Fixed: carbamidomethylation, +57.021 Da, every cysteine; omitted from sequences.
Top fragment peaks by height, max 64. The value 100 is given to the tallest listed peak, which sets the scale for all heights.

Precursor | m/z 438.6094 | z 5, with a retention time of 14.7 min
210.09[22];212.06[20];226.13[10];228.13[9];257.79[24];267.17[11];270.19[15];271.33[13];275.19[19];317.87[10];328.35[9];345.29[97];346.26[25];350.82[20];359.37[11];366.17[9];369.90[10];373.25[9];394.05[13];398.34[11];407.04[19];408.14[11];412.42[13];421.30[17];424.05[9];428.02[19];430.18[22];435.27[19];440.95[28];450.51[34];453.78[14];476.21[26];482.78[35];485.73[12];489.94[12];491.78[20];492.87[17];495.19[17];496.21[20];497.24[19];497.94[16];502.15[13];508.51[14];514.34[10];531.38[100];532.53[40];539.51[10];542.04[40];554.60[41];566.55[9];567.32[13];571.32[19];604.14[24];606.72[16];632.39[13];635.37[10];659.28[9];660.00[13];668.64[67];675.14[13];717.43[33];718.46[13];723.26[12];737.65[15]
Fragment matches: 345.29 y3 | 430.18 b4 | 450.51 y10+++ | 489.94 b8++ | 531.38 y4 | 532.53 y4 iso1 | 542.04 y8++ | 554.60 b9++ | 567.32 b5 | 668.64 b11++ | 675.14 y10++ | 717.43 y5 | 718.46 y5 iso1
Call: GKEDHHHHEVEHWWGIR 99%
Elemental formula: C98H133N33O26
Theoretical neutral mass: 2188.0100 Da
Share of listed intensity explained: 40%
Protein: RNAi-Induced Longevity (ril-1, O17694)

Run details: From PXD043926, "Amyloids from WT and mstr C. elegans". Species: Caenorhabditis elegans. Sample details: strain: N2; genotype: wild type; material: whole worms; time: young adult; extract: amyloid enrichment (water-recovered, NaCl-precipitated insoluble fraction). Proteins were proteolysed with trypsin. Which instrument and fragmentation? Orbitrap Fusion Lumos and HCD. Fragments were measured at unit resolution, so match them within 0.5 m/z.